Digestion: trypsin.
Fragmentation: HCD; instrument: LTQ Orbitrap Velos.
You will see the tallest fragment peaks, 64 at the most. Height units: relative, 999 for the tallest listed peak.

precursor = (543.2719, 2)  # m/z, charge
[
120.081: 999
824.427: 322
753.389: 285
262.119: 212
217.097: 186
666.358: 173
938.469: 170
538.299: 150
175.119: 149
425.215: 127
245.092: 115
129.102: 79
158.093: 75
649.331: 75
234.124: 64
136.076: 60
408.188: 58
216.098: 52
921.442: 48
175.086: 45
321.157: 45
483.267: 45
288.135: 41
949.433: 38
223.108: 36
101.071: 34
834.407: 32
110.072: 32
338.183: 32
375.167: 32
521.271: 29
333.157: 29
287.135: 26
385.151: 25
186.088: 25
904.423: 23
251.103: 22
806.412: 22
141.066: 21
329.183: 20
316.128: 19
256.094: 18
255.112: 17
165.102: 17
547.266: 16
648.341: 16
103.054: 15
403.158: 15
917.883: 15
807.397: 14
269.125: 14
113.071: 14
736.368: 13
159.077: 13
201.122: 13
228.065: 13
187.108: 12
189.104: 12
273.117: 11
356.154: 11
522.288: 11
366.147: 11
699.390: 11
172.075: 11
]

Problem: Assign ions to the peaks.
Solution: y(1)+ = 175.119; y(2)+ = 338.183; y(3)+ = 425.215; y(4)+ = 538.299; y(5)+ = 666.358; y(6)+ = 753.389; y(7)+ = 824.427; y(8)+ = 938.469; b(2)+ = 262.119; b(3)+ = 333.157; y(1)-NH3+ = 158.093; y(2)-NH3+ = 321.157; y(3)-NH3+ = 408.188; y(4)-NH3+ = 521.271; y(5)-H2O+ = 648.341; y(5)-NH3+ = 649.331; y(6)-NH3+ = 736.368; y(7)-H2O+ = 806.412; y(7)-NH3+ = 807.397; y(8)-NH3+ = 921.442; b(2)-NH3+ = 245.092; b(3)-NH3+ = 316.128; b(4)-NH3+ = 403.158; a(2)+ = 234.124; internal-AS-H2O = 141.066; internal-AS = 159.077; internal-NA = 186.088; internal-LS = 201.122; internal-SQ = 216.098; internal-SY-CO = 223.108; internal-SY = 251.103; internal-ASQ-H2O = 269.125; internal-NAS = 273.117; internal-ASQ = 287.135; internal-SQL = 329.183; imm(Q) = 101.071; imm(F) = 120.081; imm(Y) = 136.076

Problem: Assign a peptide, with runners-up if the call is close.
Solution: FNASQLSYR 99%

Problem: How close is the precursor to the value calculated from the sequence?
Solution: We calculate m/z 543.2724, so the error is -0.8 ppm.

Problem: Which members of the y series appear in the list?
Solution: y1, y2, y3, y4, y5, y6, y7 and y8.